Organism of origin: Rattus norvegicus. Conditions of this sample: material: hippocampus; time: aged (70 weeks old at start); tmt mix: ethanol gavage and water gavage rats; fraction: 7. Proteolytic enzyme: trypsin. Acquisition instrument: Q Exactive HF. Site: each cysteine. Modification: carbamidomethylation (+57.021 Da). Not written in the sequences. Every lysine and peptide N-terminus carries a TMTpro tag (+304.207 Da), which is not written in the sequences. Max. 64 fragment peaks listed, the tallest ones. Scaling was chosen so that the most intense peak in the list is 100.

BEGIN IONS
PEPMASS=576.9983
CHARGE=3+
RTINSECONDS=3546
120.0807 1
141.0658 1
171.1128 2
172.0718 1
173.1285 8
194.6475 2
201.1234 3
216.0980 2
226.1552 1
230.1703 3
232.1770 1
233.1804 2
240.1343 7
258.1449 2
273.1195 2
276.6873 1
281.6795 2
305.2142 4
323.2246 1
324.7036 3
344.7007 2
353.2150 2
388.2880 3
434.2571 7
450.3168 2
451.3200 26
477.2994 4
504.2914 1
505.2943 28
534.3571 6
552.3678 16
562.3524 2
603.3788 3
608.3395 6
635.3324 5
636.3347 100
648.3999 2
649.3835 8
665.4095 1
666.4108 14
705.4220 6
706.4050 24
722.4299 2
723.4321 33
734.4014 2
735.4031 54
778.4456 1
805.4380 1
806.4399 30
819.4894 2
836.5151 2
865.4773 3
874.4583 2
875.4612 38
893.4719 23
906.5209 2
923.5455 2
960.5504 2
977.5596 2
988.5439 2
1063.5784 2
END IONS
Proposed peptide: EAMVASLGNTK (confident)
Modifications: only the fixed ones | Chemical formula: C62[13C]14H131N15[15N]4O23S | Calculated mass: 1727.9737 Da | Error: -0.4 ppm | From protein: Adenylate kinase 5 (Ak5, A0A8I6GL77) | Residues: 502-512 | Organism: Rattus norvegicus
Peak assignments: 171.1128 (internal VA), 172.0718 (internal GN), 173.1285 (internal SL-CO), 201.1234 (internal SL), 216.0980 (internal NT), 240.1343 (internal VAS-H2O), 258.1449 (internal VAS), 273.1195 (internal GNT), 276.6873 (y2++), 305.2142 (tag ion), 324.7036 (y3-H2O++), 353.2150 (y4-H2O++), 434.2571 (b1), 451.3200 (y1), 477.2994 (a2), 505.2943 (b2), 534.3571 (y2-H2O), 552.3678 (y2), 608.3395 (a3), 636.3347 (b3), 648.3999 (y3-H2O), 649.3835 (y3-NH3), 666.4108 (y3), 705.4220 (y4-H2O), 706.4050 (y4-NH3), 723.4321 (y4), 735.4031 (b4), 778.4456 (a5), 806.4399 (b5), 819.4894 (y5-NH3), 836.5151 (y5), 865.4773 (a6), 875.4612 (b6-H2O), 893.4719 (b6), 906.5209 (y6-NH3), 923.5455 (y6), 977.5596 (y7-NH3), 988.5439 (b7-H2O), 1063.5784 (b8)